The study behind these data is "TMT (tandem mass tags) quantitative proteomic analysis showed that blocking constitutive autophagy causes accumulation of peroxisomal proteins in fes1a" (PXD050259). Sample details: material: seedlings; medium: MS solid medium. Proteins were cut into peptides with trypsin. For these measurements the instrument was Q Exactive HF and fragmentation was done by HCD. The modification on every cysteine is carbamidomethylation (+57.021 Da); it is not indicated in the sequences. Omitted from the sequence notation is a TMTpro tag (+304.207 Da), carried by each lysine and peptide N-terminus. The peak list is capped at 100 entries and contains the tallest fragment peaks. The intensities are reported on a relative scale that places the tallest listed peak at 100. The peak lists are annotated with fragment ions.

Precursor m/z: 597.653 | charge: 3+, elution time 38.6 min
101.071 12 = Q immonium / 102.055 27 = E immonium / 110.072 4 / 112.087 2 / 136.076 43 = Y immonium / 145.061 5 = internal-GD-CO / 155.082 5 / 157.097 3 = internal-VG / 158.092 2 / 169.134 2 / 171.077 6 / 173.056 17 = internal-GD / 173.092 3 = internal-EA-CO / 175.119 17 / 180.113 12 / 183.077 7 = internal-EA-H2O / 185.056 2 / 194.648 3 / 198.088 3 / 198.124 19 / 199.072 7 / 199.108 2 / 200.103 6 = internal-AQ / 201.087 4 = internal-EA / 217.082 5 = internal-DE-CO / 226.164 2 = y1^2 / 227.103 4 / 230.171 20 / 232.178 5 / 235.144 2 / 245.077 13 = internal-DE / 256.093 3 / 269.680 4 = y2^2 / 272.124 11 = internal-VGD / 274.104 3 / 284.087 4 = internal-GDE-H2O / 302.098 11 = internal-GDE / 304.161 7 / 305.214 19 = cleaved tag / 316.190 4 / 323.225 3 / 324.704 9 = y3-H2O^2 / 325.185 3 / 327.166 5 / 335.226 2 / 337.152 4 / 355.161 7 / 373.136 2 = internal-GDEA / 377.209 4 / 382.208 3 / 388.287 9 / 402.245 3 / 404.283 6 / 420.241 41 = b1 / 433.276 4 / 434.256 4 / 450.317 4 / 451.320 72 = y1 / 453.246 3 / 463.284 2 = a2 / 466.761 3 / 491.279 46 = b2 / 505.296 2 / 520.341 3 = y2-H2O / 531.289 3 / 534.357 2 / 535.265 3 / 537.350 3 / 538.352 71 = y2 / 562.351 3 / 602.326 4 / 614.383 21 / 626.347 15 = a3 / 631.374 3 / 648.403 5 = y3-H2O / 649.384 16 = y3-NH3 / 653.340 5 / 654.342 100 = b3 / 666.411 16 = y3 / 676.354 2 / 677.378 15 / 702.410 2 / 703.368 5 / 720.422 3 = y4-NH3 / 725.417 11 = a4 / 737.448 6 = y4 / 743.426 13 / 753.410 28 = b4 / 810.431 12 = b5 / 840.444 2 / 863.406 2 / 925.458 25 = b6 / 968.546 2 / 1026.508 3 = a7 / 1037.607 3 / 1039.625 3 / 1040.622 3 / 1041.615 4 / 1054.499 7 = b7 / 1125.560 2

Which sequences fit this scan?
DAYVGDEAQSK
P(correct): 99%